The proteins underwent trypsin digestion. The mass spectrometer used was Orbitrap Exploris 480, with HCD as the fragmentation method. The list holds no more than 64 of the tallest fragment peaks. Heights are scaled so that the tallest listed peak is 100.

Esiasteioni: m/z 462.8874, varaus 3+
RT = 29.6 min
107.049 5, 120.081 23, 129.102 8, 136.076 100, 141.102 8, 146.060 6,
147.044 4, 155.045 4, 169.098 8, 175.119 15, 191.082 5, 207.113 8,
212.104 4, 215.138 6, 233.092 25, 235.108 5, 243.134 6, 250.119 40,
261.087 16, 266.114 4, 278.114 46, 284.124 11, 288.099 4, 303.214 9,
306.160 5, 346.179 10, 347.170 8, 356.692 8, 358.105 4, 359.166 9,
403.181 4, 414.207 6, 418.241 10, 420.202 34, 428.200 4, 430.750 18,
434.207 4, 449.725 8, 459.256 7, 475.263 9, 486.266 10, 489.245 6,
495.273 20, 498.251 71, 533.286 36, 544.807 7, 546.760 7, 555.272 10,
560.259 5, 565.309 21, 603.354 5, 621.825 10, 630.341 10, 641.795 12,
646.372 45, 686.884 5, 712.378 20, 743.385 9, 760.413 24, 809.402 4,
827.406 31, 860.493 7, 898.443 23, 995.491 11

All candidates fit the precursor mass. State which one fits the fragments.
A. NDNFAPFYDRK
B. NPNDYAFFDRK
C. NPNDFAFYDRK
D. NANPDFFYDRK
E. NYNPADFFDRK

E: NYNPADFFDRK.

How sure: firm
Annotated peaks: 120.081 imm F; 129.102 y1-H2O; 136.076 imm Y; 141.102 PA-CO internal; 169.098 PA internal; 212.104 NP internal; 250.119 a2; 261.087 b2-NH3; 278.114 b2; 284.124 PAD internal; 303.214 y2; 356.692 y5++; 414.207 y6++; 418.241 y3; 449.725 y7++; 489.245 y8-H2O++; 498.251 y8++; 546.760 y9-NH3++; 555.272 y9++; 565.309 y4; 712.378 y5; 809.402 y6-H2O; 827.406 y6; 898.443 y7; 995.491 y8
Likely interfering peptide: YNLLNMR, charge 2, m/z 462.24; its peaks: 175.119 y1; 306.160 y2; 420.202 y3; 533.286 y4; 646.372 y5; 760.413 y6